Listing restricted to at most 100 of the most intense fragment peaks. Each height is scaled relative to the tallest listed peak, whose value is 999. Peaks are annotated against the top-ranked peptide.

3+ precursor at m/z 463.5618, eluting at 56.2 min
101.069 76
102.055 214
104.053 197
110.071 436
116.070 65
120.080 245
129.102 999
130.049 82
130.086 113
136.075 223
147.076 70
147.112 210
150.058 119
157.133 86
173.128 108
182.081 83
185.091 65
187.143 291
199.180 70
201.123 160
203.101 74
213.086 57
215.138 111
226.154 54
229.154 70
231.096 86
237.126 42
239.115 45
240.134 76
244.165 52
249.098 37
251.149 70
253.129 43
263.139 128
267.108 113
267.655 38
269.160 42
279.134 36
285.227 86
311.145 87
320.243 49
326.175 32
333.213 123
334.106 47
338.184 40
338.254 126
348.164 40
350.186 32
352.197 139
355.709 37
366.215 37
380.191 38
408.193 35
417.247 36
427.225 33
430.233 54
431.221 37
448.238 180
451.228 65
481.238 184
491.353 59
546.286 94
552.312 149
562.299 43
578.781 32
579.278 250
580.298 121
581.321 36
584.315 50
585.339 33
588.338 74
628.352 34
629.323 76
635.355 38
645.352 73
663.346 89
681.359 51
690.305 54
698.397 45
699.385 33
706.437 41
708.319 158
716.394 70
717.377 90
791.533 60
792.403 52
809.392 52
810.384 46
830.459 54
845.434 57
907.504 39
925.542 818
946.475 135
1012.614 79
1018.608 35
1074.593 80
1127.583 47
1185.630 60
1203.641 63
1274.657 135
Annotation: immonium E at 102.06 | immonium M at 104.05 | immonium H at 110.07 | y1-H2O at 129.10 | y1-NH3 at 130.09 | y1 at 147.11 | a2 at 187.14 | b2 at 215.14 | y2-NH3 at 229.15 | y3 at 333.21 | internal MDS at 334.11 | b3 at 352.20 | internal IHE at 380.19 | y4-H2O at 430.23 | y4 at 448.24 | b4 at 481.24 | a5 at 552.31 | b5-H2O at 562.30 | y5 at 579.28 | b5 at 580.30 | b6-H2O at 663.35 | b6 at 681.36 | y6-H2O at 690.31 | y6 at 708.32 | b7 at 810.38
Leading candidate: TIHEVTEMDSVK
Match confidence: 99%
PTMs: none | Mass error: -1.3 ppm | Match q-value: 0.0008 | Neutral mass: 1387.664 Da

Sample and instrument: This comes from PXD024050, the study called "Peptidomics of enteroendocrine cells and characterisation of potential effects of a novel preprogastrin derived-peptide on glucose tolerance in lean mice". The specimen is from Mus musculus. Peptidomics of mouse enteroendocrine cells (FACS-purified NeuroD1/YFP-positive cells), gastrointestinal tissue and primary intestinal culture supernatants to identify novel gut-derived peptides. Designs include regional comparison along the gut, basal versus forskolin/IBMX/glucose-stimulated secretion, and lean versus high fat diet-fed mice. Selected candidate peptides were then tested in vivo for effects on glucose tolerance. These peptides were analyzed without prior protease digestion. What were the spectra measured on? Q Exactive.